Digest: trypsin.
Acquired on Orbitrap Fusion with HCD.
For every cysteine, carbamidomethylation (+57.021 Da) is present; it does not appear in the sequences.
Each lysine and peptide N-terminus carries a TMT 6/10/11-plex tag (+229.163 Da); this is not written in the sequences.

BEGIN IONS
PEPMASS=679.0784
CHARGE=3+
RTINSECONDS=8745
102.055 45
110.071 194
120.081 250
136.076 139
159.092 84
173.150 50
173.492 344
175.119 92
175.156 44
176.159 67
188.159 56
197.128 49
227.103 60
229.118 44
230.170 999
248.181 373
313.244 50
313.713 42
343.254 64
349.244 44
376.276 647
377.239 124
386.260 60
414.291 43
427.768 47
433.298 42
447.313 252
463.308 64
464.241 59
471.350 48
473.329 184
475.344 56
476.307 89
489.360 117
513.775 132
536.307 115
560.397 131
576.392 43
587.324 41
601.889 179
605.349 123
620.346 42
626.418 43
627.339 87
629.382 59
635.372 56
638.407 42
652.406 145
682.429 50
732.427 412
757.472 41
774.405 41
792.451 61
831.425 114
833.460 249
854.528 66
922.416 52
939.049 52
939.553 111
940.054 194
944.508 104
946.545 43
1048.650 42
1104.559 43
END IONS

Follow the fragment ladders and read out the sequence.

The precursor m/z of 679.0784 at charge 3+ translates to a neutral mass of 2034.213 Da.

y series | from C-terminus | start H2O + H+ (19.018):
y1 376.276: +357.258 = K(+229.16)
y2 536.307: +160.031 = C(+57.02)
y3 635.372: +99.065 = V
y4 732.427: +97.055 = P
Intact peptide (MH+) less the final y ion: 1302.79 = unidentified residues

b ions read from the N-terminal end; the starting point is a proton (1.007):
b1 377.239: +376.232 = F with the terminal +229.16
b2 476.307: +99.068 = V
b3 605.349: +129.042 = E
b5 833.460: +228.111 = tentatively D + L/I, or E + V, or M + P, order unknown
b6 946.545: +113.085 = L/I

Across the two ladders, b 946.545 to the complement of y 732.427: 357.26 = K(+229.16)

These steps get as far as FVE[228.111 Da]LKPVCK, leaving the gaps open. L is written for L/I.

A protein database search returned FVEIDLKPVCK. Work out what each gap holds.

ID accounts for the 228.111 gap (calc. 228.111).
Peptide mass: 2034.216 Da (calculated).

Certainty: 0.99
Identified fragments: E immonium 102.055, F immonium 120.081, cleaved tag 230.170, a1 349.244, y1 376.276, b1 377.239, b2 476.307, y2 536.307, y6^2 601.889, b3 605.349, y3 635.372, b7^2 652.406, y4 732.427, b5 833.460, b6 946.545